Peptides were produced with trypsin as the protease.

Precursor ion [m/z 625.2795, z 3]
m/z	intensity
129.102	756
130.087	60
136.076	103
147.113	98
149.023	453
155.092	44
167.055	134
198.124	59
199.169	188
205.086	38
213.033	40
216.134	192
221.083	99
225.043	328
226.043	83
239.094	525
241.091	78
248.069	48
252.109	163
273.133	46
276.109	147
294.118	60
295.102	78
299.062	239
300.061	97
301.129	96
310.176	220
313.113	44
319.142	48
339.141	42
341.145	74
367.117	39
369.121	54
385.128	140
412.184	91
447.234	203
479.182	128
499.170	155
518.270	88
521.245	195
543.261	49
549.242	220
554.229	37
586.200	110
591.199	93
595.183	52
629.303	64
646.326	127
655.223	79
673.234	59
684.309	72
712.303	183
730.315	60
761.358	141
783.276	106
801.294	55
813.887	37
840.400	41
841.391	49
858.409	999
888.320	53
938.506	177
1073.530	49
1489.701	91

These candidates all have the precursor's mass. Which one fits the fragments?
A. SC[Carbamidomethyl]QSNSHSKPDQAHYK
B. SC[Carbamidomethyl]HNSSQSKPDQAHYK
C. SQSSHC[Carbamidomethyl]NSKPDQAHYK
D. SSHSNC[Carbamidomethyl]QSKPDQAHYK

Which one? B, SC[Carbamidomethyl]HNSSQSKPDQAHYK. The b and y ion matches total 12 for A, 17 for B, 10 for C and 11 for D.

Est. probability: 99%
What each peak is: 147.113 is y1; 310.176 is y2; 447.234 is y3; 518.270 is y4; 646.326 is y5; 761.358 is y6; 858.409 is y7; 1073.530 is y9; 1489.701 is y13; 813.887 is y14(2+); 248.069 is b2; 385.128 is b3; 499.170 is b4; 586.200 is b5; 673.234 is b6; 801.294 is b7; 888.320 is b8; 129.102 is y1-H2O; 130.087 is y1-NH3; 629.303 is y5-NH3; 840.400 is y7-H2O; 841.391 is y7-NH3; 367.117 is b3-H2O; 655.223 is b6-H2O; 783.276 is b7-H2O; 339.141 is int(HNS); 341.145 is int(PDQ); 412.184 is int(PDQA); 549.242 is int(PDQAH); 712.303 is int(PDQAHY); 136.076 is imm(Y)